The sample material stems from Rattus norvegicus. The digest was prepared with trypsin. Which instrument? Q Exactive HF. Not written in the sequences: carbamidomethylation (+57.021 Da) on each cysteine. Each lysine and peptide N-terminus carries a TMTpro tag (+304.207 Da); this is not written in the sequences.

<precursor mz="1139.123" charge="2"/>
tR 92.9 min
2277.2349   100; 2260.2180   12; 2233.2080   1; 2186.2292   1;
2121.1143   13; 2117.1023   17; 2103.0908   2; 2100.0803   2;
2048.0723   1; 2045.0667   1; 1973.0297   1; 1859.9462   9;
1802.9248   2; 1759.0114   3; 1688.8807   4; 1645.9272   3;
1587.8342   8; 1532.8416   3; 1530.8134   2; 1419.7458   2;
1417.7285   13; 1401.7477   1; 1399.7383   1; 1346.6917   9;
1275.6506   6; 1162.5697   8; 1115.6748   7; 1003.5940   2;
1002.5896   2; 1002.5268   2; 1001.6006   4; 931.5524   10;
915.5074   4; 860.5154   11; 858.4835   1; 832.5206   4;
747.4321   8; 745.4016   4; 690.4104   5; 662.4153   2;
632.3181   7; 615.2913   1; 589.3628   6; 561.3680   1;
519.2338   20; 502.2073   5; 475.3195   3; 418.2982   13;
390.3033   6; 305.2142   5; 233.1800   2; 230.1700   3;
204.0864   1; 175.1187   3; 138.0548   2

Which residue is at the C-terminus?
That is arginine (R).

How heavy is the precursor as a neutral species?
That works out to 2276.231 Da: (m/z − 1.00728) × 2.

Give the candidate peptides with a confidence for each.
LGNTGIAALCSGLLLPSCR (very high, 99%)

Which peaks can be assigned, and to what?
y1 (175.1187); intact tag (305.2142); a1 (390.3033); b1 (418.2982); b2 (475.3195); y4-NH3 (502.2073); y4 (519.2338); a3 (561.3680); b3 (589.3628); y5-NH3 (615.2913); y5 (632.3181); a4 (662.4153); b4 (690.4104); y6 (745.4016); b5 (747.4321); a6 (832.5206); y7 (858.4835); b6 (860.5154); y8 (915.5074); b7 (931.5524); b8 (1002.5896); b8 M+1 (1003.5940); b9 (1115.6748); y10 (1162.5697); y11 (1275.6506); y12 (1346.6917); b12-H2O (1401.7477); y13 (1417.7285); b12 (1419.7458); y14 (1530.8134); b13 (1532.8416); y15 (1587.8342); b14 (1645.9272); y16 (1688.8807); b15 (1759.0114); y17 (1802.9248); y18 (1859.9462); p (2277.2349)

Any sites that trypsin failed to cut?
It has none.

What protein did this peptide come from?
Ribonuclease inhibitor (Rnh1, P29315), residues 234 to 252.